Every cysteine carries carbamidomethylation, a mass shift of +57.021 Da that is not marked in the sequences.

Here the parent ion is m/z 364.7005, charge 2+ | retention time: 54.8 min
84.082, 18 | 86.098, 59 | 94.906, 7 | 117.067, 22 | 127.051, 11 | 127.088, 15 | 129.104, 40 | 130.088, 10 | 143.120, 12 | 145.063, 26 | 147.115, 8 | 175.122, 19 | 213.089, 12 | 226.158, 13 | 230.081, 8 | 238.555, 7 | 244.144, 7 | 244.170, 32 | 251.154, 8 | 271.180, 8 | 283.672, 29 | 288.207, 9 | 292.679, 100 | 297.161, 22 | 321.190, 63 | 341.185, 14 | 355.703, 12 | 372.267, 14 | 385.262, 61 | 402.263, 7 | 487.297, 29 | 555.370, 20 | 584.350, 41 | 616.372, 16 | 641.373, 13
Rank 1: SGPDKPK (99%)
Chemical formula: C31H53N9O11
Calculated monoisotopic mass: 727.3865 Da
Error: -0.0 ppm
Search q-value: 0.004
From protein: Bacterial extracellular solute-binding protein (FEAC_09250, A0A0D8FVB3)
Protein's organism: Ferrimicrobium acidiphilum
Neutral mass: 727.386 Da
Order taken from the database: none
Annotation:
147.115,y(1)
244.170,y(2)
372.267,y(3)
487.297,y(4)
584.350,y(5)
292.679,y(5)²⁺
641.373,y(6)
321.190,y(6)²⁺
145.063,b(2)
129.104,y(1)-H2O
130.088,y(1)-NH3
226.158,y(2)-H2O
283.672,y(5)-H2O²⁺
127.051,b(2)-H2O
117.067,a(2)
355.703,prec-H2O²⁺
213.089,PD internal
341.185,PDK internal
84.082,imm(K-NH3)

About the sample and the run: Taxonomy: Ferrimicrobium acidiphilum DSM 19497. Cleaved with trypsin. Instrument: Orbitrap Fusion; fragmentation: HCD.